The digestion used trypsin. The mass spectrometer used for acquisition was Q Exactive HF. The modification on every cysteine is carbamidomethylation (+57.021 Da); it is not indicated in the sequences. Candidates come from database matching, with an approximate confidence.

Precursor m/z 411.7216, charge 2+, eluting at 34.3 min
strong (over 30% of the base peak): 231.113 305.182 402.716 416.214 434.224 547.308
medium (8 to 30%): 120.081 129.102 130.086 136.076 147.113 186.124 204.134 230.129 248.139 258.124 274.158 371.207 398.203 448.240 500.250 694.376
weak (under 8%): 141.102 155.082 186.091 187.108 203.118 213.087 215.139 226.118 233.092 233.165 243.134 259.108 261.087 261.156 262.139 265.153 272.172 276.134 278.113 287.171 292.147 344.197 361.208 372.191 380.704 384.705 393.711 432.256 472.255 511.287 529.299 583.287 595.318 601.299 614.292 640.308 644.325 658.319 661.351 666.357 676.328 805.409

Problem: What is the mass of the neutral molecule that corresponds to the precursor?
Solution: 821.429 Da, the result of (m/z minus 1.00728) times 2.

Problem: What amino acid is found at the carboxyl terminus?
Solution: K, that is, lysine.

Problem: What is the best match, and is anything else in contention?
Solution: QFIETGK
Posterior probability: 0.99
Also possible: -

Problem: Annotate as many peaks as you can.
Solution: imm F = 120.081, y1-H2O+ = 129.102, y1-NH3+ = 130.086, y1+ = 147.113, y2-H2O+ = 186.124, y2-NH3+ = 187.108, y2+ = 204.134, int(IE-CO) = 215.139, int(IE) = 243.134, a2+ = 248.139, b2-H2O+ = 258.124, b2-NH3+ = 259.108, y5-H2O++ = 265.153, y5++ = 274.158, b2+ = 276.134, y3-H2O+ = 287.171, y3+ = 305.182, b3-H2O+ = 371.207, b3-NH3+ = 372.191, precursor-H2O++ = 402.716, y4-H2O+ = 416.214, y4+ = 434.224, b4-H2O+ = 500.250, y5-H2O+ = 529.299, y5+ = 547.308, b5-H2O+ = 601.299, b6-H2O+ = 658.319, b6+ = 676.328, y6+ = 694.376

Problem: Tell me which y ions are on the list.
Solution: y1, y2, y3, y4, y5 and y6.

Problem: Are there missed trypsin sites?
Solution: Missed cleavages: none.

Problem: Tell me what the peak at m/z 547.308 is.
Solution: The m/z 547.308 peak is y5+, meaning the last 5 residues (IETGK), charge 1+.